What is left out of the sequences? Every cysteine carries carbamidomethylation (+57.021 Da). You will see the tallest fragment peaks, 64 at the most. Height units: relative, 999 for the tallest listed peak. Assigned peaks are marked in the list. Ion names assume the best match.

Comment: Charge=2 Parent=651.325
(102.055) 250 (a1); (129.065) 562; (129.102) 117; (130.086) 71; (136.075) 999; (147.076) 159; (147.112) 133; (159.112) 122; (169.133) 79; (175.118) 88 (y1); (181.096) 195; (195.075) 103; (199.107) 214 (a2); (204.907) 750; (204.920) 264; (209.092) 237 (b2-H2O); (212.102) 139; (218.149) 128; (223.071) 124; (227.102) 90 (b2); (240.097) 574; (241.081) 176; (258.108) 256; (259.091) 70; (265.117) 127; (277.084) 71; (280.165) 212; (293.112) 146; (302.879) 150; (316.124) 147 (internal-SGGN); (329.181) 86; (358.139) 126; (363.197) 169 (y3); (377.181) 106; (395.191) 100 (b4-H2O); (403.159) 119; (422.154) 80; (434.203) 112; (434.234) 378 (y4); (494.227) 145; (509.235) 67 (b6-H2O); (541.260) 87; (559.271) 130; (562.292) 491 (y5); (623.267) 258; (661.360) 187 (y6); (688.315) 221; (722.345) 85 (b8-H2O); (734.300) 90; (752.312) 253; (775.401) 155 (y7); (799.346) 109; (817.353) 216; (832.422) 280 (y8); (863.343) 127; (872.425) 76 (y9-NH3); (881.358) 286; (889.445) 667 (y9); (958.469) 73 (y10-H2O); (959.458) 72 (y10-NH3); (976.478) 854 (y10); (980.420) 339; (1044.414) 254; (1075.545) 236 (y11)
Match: EPVSGGNVQATSR
P(correct): 0.99
Modifications: none
Molecular formula: C52H88N18O21
Calculated mass: 1300.6371 Da
Bond coverage: 10 of 12
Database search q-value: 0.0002
Species: Mus musculus
Precursor neutral mass: 1300.635 Da
Order taken from the database: E1-P2, T11-S12
Probably co-isolated: EQYEEEM(ox)EAK (2+), giving y1 (147.112); y2 (218.149); b2 (258.108); y4 (494.227); y5 (623.267); y6 (752.312); y7 (881.358); y8 (1044.414)

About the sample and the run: The sample was obtained from Mus musculus. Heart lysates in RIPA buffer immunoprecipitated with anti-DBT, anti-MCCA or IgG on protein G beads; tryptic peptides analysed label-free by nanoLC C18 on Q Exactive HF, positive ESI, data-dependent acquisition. Recorded for this sample: genotype: wild type; treatment: anti-MCCA antibody pull-down. Cleaved with trypsin. The fragments were produced by HCD.